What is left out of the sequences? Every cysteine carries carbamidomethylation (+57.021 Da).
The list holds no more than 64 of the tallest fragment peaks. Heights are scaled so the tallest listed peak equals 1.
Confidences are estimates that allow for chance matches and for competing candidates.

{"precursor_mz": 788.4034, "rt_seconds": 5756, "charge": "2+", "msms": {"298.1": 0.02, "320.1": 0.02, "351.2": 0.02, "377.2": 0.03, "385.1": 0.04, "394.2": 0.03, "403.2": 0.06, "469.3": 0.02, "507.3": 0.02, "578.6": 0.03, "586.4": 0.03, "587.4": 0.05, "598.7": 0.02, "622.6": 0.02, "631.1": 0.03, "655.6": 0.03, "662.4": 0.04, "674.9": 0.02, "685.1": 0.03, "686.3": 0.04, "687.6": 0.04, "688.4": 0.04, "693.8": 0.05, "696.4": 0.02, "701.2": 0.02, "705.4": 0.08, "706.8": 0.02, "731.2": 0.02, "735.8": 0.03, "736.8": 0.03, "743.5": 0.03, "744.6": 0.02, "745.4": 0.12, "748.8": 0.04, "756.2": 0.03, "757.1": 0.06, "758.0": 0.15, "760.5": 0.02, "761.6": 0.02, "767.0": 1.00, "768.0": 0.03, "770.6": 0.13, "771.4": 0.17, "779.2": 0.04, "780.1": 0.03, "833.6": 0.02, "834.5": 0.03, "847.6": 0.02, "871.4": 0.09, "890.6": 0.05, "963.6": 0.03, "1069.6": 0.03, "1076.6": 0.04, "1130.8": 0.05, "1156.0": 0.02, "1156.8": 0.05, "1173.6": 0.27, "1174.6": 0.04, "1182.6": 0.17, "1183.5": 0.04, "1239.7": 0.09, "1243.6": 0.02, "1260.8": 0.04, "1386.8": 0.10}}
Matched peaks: -
Match: unassigned

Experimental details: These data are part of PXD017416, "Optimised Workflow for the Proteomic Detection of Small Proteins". The sample is from Bacillus subtilis subsp. subtilis str. 168. Experimental condition: strain: 168 trp+; material: cells; extract: Lys-C digest; method: LTQ Orbitrap Elite, CID. Acquired with CID fragmentation. Fragment masses are of low resolution, good to about 0.5 m/z.